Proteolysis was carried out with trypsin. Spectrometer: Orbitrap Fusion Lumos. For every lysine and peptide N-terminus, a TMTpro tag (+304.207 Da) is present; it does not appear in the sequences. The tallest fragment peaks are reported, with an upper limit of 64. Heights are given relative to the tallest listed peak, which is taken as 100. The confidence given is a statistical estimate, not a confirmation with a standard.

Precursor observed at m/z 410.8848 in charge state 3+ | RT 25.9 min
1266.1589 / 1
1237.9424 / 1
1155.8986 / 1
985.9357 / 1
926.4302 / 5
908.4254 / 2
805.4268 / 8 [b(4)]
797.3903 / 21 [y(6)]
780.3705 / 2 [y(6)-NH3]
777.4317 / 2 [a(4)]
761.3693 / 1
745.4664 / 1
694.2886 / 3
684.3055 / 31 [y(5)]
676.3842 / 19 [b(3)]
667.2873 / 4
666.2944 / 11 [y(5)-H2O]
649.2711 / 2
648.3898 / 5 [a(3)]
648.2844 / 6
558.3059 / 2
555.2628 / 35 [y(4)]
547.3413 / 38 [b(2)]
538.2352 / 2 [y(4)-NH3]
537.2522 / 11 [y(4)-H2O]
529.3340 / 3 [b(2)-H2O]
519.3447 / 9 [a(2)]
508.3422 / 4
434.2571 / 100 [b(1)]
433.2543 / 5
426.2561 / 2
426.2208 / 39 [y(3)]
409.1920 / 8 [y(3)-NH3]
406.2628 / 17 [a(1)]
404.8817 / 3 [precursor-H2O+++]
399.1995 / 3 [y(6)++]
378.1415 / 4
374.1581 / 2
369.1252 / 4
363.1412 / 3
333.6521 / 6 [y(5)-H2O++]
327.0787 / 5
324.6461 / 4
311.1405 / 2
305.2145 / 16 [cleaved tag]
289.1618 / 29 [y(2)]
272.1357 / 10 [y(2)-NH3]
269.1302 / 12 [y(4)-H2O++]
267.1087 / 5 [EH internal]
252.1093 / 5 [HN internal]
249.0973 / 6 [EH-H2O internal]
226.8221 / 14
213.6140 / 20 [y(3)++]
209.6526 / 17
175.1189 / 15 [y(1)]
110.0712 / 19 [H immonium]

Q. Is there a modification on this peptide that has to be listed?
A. No, there is none to report.

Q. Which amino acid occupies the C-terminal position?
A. R, arginine.

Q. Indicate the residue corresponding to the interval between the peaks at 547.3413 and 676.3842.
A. A gap of 129.0429 fits glutamate (E), residue mass 129.0426.

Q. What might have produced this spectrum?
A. ELEEHNR (confident, 99%)

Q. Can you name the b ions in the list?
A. b1, b2, b3 and b4.